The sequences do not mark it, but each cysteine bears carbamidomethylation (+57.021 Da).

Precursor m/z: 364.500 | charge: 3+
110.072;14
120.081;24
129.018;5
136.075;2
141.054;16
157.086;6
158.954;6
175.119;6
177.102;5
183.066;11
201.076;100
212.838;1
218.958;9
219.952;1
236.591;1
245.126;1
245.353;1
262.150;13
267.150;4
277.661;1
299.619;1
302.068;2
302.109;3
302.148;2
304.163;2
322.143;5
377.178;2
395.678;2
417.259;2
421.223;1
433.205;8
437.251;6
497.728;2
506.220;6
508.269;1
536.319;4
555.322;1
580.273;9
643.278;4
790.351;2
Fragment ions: y1 +R 175.119 | y2 +S 262.150 | y3 +D 377.178 | y4 +E 506.220 | y5 +H 643.278 | y5++ 322.143 | y6 +F 790.351 | y6++ 395.678 | b3 +PGF 302.148 | y2-NH3 245.126 | H immonium 110.072 | F immonium 120.081
Ranking:
#1 PGFFHEDSR - high, 99%
PTMs: none
Chemical formula: C49H66N14O15
Calculated mass: 1090.4832 Da
Matched intensity: 28%
Bonds covered: 6 of 8
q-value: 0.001
Precursor neutral mass: 1090.478 Da
Stretches of unproven order: P1-F3

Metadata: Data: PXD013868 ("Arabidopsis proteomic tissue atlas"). Biological source: Arabidopsis thaliana. The sample: strain: Columbia-0; genotype: wild type. Digestion protease: trypsin. MS instrument: Q Exactive HF | fragmentation: HCD.